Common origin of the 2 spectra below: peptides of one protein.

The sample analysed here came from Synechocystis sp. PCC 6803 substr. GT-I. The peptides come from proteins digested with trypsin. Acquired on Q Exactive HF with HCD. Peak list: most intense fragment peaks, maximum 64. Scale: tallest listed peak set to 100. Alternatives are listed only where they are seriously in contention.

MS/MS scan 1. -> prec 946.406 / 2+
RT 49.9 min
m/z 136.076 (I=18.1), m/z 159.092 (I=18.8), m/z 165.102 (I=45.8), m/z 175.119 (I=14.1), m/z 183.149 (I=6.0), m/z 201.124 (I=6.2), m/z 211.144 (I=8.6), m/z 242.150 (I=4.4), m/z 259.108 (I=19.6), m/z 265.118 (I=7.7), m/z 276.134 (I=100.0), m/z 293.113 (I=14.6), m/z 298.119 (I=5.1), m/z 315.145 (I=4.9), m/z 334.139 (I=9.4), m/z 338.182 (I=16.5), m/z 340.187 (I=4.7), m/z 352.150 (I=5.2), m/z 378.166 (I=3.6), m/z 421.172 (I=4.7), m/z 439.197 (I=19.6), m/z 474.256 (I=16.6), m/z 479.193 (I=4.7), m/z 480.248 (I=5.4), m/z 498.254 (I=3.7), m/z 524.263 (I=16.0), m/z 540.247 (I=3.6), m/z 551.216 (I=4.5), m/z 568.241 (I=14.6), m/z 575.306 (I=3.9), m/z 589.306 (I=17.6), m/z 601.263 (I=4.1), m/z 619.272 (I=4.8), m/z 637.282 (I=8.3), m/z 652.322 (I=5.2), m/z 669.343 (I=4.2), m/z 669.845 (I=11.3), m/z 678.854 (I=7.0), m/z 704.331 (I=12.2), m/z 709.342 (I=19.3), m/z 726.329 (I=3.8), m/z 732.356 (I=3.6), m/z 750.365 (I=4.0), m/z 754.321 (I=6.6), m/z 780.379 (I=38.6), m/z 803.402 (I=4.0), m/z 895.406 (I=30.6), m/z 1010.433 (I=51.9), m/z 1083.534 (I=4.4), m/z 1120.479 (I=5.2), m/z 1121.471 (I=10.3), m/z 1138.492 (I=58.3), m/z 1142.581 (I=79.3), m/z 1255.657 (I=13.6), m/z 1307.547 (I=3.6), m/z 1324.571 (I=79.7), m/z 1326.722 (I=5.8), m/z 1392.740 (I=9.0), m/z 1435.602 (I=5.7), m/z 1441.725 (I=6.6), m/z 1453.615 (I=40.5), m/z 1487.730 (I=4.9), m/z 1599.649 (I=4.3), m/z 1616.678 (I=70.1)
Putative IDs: {"FQYEWQDDAGQWYR": 0.99}
Assigned peaks: {"immonium Y": 136.08, "immonium W": 159.09, "y1": 175.12, "b2-NH3": 259.11, "internal-YE-CO": 265.12, "b2": 276.13, "internal-YE": 293.11, "internal-WQ": 315.15, "y2": 338.18, "internal-QYE": 421.17, "b3": 439.20, "internal-YEW": 479.19, "y3": 524.26, "a4": 540.25, "b4-NH3": 551.22, "b4": 568.24, "y4": 652.32, "y5": 709.34, "a5": 726.33, "b5": 754.32, "y6": 780.38, "y7": 895.41, "y8": 1010.43, "y9-H2O": 1120.48, "y9-NH3": 1121.47, "y9": 1138.49, "y10-NH3": 1307.55, "y10": 1324.57, "y11-H2O": 1435.60, "y11": 1453.62, "y12-NH3": 1599.65, "y12": 1616.68}

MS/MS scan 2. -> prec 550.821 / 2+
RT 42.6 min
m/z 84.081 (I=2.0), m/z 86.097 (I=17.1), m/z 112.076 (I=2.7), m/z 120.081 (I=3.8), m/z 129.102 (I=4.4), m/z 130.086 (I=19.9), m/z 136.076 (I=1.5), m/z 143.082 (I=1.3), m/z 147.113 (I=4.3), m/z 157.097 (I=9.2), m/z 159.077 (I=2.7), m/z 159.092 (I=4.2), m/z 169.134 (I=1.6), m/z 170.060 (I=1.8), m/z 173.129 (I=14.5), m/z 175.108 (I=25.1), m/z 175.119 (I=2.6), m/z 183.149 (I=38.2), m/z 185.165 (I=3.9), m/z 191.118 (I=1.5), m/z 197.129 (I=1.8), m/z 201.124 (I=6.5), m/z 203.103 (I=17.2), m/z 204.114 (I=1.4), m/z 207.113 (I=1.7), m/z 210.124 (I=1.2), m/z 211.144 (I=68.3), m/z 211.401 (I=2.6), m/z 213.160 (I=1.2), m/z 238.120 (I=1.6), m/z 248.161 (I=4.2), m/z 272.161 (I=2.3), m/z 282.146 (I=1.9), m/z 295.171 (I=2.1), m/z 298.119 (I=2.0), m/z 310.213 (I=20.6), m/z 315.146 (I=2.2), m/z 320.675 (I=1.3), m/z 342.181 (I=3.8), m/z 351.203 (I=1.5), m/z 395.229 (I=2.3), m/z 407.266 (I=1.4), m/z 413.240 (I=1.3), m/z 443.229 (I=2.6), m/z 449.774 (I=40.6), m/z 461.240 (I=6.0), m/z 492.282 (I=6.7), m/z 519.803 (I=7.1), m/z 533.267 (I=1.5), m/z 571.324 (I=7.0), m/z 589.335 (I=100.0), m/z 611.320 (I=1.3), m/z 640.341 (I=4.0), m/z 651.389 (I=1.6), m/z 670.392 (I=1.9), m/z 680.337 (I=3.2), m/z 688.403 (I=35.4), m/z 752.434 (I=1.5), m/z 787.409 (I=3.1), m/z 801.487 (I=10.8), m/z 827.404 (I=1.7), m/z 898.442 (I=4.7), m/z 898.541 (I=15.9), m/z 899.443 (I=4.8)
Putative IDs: {"TTPLVPPFTK": 0.99}
Assigned peaks: {"immonium K-NH3": 84.08, "immonium L/I": 86.10, "immonium F": 120.08, "y1-H2O": 129.10, "y1-NH3": 130.09, "y1": 147.11, "internal-VP-CO": 169.13, "a2": 175.11, "internal-PL-CO": 183.15, "internal-LV-CO": 185.17, "internal-VP": 197.13, "b2": 203.10, "internal-PL": 211.14, "internal-LV": 213.16, "y2": 248.16, "a3": 272.16, "b3-H2O": 282.15, "y5 2+": 295.17, "internal-PLV": 310.21, "internal-PPF": 342.18, "y3": 395.23, "internal-PLVP": 407.27, "b4": 413.24, "internal-PPFT": 443.23, "y8 2+": 449.77, "y4": 492.28, "y5-H2O": 571.32, "y5": 589.34, "internal-PLVPPF": 651.39, "y6-H2O": 670.39, "y6": 688.40, "y7": 801.49, "y8": 898.54}

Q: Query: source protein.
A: Sll0781 protein (sll0781, Q55953).

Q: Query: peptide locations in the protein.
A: TTPLVPPFTK (2-11), FQYEWQDDAGQWYR (88-101).

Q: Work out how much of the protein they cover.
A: Covered residues: 24/155 (15%).